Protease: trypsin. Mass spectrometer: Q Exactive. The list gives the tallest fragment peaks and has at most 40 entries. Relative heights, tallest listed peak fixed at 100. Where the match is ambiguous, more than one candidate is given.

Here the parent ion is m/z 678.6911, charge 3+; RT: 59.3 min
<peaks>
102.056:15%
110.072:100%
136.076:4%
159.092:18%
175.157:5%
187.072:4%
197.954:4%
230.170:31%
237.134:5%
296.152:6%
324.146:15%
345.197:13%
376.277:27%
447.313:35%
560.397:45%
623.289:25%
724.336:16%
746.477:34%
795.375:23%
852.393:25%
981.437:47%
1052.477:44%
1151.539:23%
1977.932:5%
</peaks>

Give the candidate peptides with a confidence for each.
(tmt)-DYDTAGEAVHWLAK(tmt)
Confidence in the match: confident
Competing matches: n/a

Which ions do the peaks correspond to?
- imm E, 102.056
- imm H, 110.072
- imm Y, 136.076
- imm W, 159.092
- int GE, 187.072
- cleaved tag, 230.170
- int VH, 237.134
- int HW-28, 296.152
- int HW, 324.146
- b1, 345.197
- y1, 376.277
- y2, 447.313
- y3, 560.397
- b3, 623.289
- b4, 724.336
- y4, 746.477
- b5, 795.375
- b6, 852.393
- b7, 981.437
- b8, 1052.477
- b9, 1151.539

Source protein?
Complement C3 (c3a.2, Q3MU74), residues 1235 to 1248 (other genes whose proteins hold it: 1).

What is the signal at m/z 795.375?
mz=795.375; ion=b5; description=the first 5 residues (DYDTA), charge 1+

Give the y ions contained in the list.
y1, y2, y3 and y4.

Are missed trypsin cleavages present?
Missed cleavages: none.